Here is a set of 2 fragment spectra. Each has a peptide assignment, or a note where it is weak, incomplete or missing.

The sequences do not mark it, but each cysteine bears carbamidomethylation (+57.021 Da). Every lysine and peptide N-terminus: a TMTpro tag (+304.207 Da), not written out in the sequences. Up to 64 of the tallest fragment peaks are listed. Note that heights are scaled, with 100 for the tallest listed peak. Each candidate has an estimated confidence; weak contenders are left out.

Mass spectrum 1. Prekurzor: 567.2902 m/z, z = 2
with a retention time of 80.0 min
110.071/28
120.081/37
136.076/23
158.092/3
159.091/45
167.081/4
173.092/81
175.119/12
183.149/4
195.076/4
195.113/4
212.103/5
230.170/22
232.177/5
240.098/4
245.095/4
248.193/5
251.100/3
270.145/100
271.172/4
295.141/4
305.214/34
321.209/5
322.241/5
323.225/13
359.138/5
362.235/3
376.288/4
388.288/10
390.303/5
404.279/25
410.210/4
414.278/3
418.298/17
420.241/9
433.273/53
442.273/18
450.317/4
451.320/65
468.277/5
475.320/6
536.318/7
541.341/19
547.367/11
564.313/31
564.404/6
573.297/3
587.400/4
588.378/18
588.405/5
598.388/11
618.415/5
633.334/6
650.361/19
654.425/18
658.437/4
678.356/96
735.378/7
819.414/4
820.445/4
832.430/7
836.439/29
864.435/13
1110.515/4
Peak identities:
159.091	imm. W
173.092	y2
195.113	int(PP)
270.145	y3
305.214	tag ion
433.273	b1
536.318	a2
564.313	b2
650.361	a3
678.356	b3
836.439	a4
864.435	b4
Rank 1: QMNWPPG (moderate, 80%)

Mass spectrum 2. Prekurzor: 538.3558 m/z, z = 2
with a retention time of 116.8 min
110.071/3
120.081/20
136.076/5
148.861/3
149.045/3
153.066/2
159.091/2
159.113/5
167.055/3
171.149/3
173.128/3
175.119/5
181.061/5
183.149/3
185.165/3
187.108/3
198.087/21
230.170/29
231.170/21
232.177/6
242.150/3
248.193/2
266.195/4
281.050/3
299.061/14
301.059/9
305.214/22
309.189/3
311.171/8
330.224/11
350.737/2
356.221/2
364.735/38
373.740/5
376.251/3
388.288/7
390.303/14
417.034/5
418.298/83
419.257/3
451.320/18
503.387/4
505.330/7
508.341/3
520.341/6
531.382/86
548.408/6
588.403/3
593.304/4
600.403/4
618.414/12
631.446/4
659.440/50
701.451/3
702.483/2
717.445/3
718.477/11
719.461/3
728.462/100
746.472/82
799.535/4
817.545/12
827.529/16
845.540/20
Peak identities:
159.113	int(SV-CO)
187.108	int(SV)
231.170	y2
242.150	int(LQ)
305.214	tag ion
390.303	a1
418.298	b1
503.387	a2
531.382	b2
631.446	a3
659.440	b3
718.477	a4
728.462	b4-H2O
746.472	b4
817.545	a5
827.529	b5-H2O
845.540	b5
Rank 1: LLQSVVI (low, 45%) / LIQSVVL (low, 45%)

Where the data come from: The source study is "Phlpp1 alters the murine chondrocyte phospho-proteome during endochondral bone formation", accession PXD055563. Organism of origin: Mus musculus. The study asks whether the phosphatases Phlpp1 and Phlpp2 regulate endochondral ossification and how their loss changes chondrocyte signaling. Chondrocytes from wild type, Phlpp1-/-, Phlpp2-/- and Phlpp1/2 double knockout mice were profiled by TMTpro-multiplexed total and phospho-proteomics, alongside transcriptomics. Experimental condition: material: chondrocytes; extract: total protein (unenriched); fraction: 05. The protein sample was treated with trypsin for digestion. What were the spectra measured on? Orbitrap Fusion Lumos.